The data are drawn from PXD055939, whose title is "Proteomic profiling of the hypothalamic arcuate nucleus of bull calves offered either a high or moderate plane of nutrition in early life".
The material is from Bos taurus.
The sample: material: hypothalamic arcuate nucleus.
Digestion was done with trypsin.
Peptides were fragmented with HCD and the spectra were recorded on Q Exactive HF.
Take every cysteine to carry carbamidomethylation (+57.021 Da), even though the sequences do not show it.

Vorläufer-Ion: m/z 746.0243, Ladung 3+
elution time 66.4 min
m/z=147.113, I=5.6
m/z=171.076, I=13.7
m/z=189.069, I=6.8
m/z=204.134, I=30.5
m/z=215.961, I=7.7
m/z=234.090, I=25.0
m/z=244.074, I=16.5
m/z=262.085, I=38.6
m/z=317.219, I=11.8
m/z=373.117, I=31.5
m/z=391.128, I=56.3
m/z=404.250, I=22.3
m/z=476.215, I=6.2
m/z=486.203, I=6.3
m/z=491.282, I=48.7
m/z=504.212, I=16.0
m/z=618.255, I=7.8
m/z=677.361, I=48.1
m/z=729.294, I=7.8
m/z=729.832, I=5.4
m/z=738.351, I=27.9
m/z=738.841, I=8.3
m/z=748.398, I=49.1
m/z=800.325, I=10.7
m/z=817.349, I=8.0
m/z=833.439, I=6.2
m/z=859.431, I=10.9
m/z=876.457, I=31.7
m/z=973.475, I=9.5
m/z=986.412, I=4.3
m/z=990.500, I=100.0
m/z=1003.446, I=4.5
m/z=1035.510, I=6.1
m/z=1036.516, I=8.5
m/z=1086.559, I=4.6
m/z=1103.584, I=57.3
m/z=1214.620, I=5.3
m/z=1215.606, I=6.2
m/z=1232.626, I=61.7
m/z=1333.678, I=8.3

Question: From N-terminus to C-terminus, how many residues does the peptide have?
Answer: 19 residues long.

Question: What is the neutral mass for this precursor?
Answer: Neutral mass = 3 × (m/z − 1.00728) = 2235.051 Da.

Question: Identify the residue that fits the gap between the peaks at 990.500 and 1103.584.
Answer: The distance between the peaks is 113.084, which fits the residue mass of leucine or isoleucine (L/I), 113.084.

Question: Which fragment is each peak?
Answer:
y1: 147.113
y2: 204.134
int. CT-CO: 234.090
int. CT-H2O: 244.074
int. CT: 262.085
y3: 317.219
int. CTE-H2O: 373.117
int. CTE: 391.128
y4: 404.250
y5: 491.282
int. CTEL: 504.212
y6: 677.361
y13-H2O^2: 738.351
y13-NH3^2: 738.841
y7: 748.398
y8-NH3: 859.431
y8: 876.457
y9-NH3: 973.475
y9: 990.500
y10-NH3: 1086.559
y10: 1103.584
y11-H2O: 1214.620
y11-NH3: 1215.606
y11: 1232.626
y12: 1333.678

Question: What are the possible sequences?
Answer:
  EDLQEKCTELNQAWSSLGK | 99%

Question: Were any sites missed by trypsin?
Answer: The sequence shows 1: after K6.

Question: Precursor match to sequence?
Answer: From the calculated m/z, 746.0232, an error of +1.5 ppm follows.